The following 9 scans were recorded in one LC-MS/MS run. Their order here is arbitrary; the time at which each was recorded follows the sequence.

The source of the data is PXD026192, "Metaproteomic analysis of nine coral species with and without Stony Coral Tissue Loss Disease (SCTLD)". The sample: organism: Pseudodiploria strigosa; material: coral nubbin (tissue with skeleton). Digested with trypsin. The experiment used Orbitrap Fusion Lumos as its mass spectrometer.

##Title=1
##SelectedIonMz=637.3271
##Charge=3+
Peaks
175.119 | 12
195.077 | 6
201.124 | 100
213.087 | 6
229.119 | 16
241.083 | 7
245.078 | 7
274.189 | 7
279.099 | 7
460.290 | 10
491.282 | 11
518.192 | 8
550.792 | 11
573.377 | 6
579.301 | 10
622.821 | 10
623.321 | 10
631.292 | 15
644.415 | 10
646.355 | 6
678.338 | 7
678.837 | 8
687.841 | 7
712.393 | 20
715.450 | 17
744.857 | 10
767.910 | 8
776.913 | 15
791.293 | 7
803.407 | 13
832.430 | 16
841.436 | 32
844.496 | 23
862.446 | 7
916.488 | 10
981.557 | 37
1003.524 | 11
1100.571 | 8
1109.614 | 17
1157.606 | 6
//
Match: DIEESNLQHEAALATLR - very strong, 99%
Assigned peaks: 201.124 -> a2+ | 981.557 -> y9+ | 841.436 -> y15++ | 844.496 -> y8+ | 712.393 -> y13++ | 715.450 -> y7+ | 1109.614 -> y10+ | 832.430 -> y15-H2O++ | 229.119 -> b2+ | 776.913 -> y14++ | 175.119 -> y1+ | 491.282 -> y9++ | 644.415 -> y6+ | 460.290 -> y4+ | 767.910 -> y14-H2O++ | 573.377 -> y5+
Retention time: 44.6 min

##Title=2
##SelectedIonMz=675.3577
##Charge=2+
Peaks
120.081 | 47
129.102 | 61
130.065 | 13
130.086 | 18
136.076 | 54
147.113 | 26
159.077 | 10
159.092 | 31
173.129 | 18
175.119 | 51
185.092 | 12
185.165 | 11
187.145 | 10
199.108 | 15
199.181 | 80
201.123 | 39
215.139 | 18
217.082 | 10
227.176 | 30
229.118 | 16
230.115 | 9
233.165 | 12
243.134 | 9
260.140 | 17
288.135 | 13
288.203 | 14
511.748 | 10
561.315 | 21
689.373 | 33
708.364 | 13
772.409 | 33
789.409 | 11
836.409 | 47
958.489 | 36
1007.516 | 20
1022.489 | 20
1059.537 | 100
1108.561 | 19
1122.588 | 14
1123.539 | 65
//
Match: IITWM[+15.9949]QSWIR - very strong, 99%
Assigned peaks: 1059.537 -> y8-CH4SO+ | 199.181 -> a2+ | 1123.539 -> y8+ | 175.119 -> y1+ | 836.409 -> y6+ | 958.489 -> y7-CH4SO+ | 689.373 -> y5+ | 772.409 -> y6-CH4SO+ | 159.092 -> immonium W | 227.176 -> b2+ | 561.315 -> y4+ | 1022.489 -> y7+ | 288.203 -> y2+ | 511.748 -> y7++
Retention time: 51.4 min

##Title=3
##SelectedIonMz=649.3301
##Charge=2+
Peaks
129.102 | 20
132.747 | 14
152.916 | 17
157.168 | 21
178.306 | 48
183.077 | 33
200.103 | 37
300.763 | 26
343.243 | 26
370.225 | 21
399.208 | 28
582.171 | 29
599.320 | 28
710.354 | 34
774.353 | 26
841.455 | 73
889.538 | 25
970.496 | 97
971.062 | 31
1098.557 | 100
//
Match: AQQELETVHRS - very strong, 99%
Assigned peaks: 1098.557 -> y9+ | 970.496 -> y8+ | 841.455 -> y7+ | 200.103 -> b2+ | 710.354 -> y6-H2O+ | 183.077 -> b2-NH3+ | 599.320 -> y5+ | 399.208 -> y3+
Retention time: 21.0 min

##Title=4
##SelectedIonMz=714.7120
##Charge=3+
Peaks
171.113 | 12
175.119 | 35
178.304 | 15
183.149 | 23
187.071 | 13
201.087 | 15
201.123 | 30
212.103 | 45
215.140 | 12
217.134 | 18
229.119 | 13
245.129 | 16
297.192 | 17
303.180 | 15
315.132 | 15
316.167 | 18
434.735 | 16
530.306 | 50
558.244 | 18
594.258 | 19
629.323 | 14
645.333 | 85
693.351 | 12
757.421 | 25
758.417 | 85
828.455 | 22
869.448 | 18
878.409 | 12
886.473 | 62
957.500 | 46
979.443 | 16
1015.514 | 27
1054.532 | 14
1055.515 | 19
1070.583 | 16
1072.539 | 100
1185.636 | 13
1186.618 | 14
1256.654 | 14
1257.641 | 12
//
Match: KKQADSVAELGEQIDNLQR - very strong, 99%
Assigned peaks: 1072.539 -> y9+ | 758.417 -> y6+ | 645.333 -> y5+ | 886.473 -> y7+ | 530.306 -> y4+ | 957.500 -> b9+ | 175.119 -> y1+ | 201.123 -> int. ID-CO | 1015.514 -> y8+ | 757.421 -> b7+ | 828.455 -> b8+ | 1055.515 -> y9-NH3+ | 869.448 -> y7-NH3+ | 434.735 -> y7-H2O++ | 1070.583 -> b10+ | 303.180 -> y2+ | 315.132 -> int. QAD | 201.087 -> int. AE | 1054.532 -> y9-H2O+ | 1256.654 -> b12+ | 187.071 -> int. AD | 1185.636 -> y10+ | 229.119 -> int. ID | 693.351 -> y12++ | 171.113 -> int. VA
Retention time: 72.0 min

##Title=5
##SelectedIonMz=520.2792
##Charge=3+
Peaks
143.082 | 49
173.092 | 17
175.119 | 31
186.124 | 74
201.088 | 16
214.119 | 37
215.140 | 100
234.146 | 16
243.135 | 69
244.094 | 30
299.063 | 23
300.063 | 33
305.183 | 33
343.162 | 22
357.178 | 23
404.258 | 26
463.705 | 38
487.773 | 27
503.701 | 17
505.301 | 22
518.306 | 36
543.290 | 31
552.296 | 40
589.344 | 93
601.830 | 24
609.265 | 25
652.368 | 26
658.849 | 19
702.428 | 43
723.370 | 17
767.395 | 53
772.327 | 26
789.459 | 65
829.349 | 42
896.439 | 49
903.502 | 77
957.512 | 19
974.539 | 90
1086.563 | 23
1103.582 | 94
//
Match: IENVEANSLANTKR - very strong, 99%
Assigned peaks: 215.140 -> a2+ | 1103.582 -> y10+ | 589.344 -> y5+ | 974.539 -> y9+ | 903.502 -> y8+ | 186.124 -> int. NV-CO | 243.135 -> b2+ | 789.459 -> y7+ | 702.428 -> y6+ | 552.296 -> y10++ | 214.119 -> int. NV | 518.306 -> y4+ | 175.119 -> y1+ | 543.290 -> y10-H2O++ | 244.094 -> int. EN | 487.773 -> y9++ | 601.830 -> y11++ | 357.178 -> b3+ | 1086.563 -> y10-NH3+ | 343.162 -> int. ENV | 658.849 -> y12++ | 957.512 -> y9-NH3+ | 723.370 -> y13++ | 173.092 -> int. EA-CO | 201.088 -> int. EA
Retention time: 27.5 min

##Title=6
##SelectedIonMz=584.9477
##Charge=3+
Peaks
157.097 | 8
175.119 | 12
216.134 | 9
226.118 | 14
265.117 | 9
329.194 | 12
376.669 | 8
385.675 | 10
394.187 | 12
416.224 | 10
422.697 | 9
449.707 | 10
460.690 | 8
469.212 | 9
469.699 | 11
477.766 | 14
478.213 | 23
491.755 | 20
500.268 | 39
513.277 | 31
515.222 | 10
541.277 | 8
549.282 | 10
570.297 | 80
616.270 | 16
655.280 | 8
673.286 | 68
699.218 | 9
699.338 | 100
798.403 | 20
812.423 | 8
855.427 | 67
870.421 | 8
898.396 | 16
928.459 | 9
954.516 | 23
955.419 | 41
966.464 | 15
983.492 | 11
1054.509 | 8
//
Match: GDRGETGPQGVEGPSGPR - very strong, 99%
Assigned peaks: 699.338 -> y7+ | 570.297 -> y6+ | 673.286 -> b7+ | 855.427 -> y9+ | 955.419 -> b10+ | 513.277 -> y5+ | 478.213 -> b10++ | 798.403 -> y8+ | 898.396 -> b9+ | 616.270 -> b6+ | 966.464 -> y10-NH3+ | 226.118 -> int. PQ | 175.119 -> y1+ | 329.194 -> y3+ | 469.699 -> b10-NH3++ | 983.492 -> y10+ | 385.675 -> b8++ | 515.222 -> b5+ | 416.224 -> y4+ | 449.707 -> b9++ | 469.212 -> b10-H2O++ | 655.280 -> b7-H2O+ | 157.097 -> int. GV | 376.669 -> b8-H2O++
Retention time: 24.6 min

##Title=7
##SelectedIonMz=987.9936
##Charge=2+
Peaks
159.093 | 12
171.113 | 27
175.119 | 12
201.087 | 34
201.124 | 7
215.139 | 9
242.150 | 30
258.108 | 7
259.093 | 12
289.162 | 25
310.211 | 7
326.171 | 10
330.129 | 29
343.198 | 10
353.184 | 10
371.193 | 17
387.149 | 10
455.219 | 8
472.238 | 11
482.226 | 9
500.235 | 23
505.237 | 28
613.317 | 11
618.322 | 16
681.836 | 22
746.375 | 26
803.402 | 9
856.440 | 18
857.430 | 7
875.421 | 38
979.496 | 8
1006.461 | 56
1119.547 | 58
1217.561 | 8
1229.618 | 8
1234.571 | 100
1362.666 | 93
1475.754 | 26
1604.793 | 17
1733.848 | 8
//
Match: GLAEEIKDLMEQISEGGR - very strong, 99%
Assigned peaks: 1234.571 -> y11+ | 1362.666 -> y12+ | 1119.547 -> y10+ | 1006.461 -> y9+ | 875.421 -> y8+ | 201.087 -> int. AE | 242.150 -> b3+ | 330.129 -> int. AEE | 505.237 -> y5+ | 171.113 -> b2+ | 1475.754 -> y13+ | 746.375 -> y7+ | 289.162 -> y3+ | 500.235 -> b5+ | 681.836 -> y12++ | 856.440 -> b8+ | 1604.793 -> y14+ | 371.193 -> b4+ | 618.322 -> y6+ | 175.119 -> y1+ | 259.093 -> int. EE | 472.238 -> a5+ | 613.317 -> b6+ | 343.198 -> a4+ | 353.184 -> b4-H2O+ | 482.226 -> b5-H2O+ | 1229.618 -> b11+ | 1733.848 -> y15+ | 201.124 -> int. IS | 258.108 -> int. EQ
Retention time: 78.4 min

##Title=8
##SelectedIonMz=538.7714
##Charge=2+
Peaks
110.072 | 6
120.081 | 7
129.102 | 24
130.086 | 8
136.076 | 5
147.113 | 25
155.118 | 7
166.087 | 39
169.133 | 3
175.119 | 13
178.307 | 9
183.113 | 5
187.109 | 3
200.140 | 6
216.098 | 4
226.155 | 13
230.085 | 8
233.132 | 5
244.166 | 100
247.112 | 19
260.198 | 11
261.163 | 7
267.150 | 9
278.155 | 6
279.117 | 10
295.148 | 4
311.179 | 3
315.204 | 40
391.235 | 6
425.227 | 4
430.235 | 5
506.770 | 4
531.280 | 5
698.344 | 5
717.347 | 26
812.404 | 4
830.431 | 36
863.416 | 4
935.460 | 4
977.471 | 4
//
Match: VM[+15.9949]LGETDPAK - very strong, 99%
Assigned peaks: 315.204 -> y3+ | 830.431 -> y8+ | 717.347 -> y7+ | 147.113 -> y1+ | 129.102 -> y1-H2O+ | 247.112 -> b2+ | 130.086 -> y1-NH3+ | 200.140 -> y2-H2O+ | 531.280 -> y5+ | 183.113 -> b2-CH4SO+ | 698.344 -> b7-CH4SO+ | 430.235 -> y4+ | 506.770 -> p-CH4SO++ | 977.471 -> y9+ | 812.404 -> y8-H2O+
Retention time: 25.7 min

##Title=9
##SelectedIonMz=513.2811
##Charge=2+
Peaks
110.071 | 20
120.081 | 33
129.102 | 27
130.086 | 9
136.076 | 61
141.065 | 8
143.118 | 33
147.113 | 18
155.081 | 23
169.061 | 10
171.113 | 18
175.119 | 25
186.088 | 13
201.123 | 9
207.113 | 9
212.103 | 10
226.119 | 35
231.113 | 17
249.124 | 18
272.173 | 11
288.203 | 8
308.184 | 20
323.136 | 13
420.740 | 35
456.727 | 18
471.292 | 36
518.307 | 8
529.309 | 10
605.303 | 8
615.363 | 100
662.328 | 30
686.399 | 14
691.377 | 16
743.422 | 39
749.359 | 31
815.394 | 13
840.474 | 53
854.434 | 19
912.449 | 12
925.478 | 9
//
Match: ANPGAPFVPR - very strong, 99%
Assigned peaks: 615.363 -> y5+ | 840.474 -> y8+ | 743.422 -> y7+ | 420.740 -> y8++ | 226.119 -> int. PGA | 120.081 -> immonium F | 175.119 -> y1+ | 155.081 -> int. PG | 308.184 -> y5++ | 686.399 -> y6+ | 323.136 -> b4-NH3+ | 186.088 -> b2+ | 272.173 -> y2+ | 169.061 -> b2-NH3+ | 212.103 -> int. NP | 518.307 -> y4+
Retention time: 33.8 min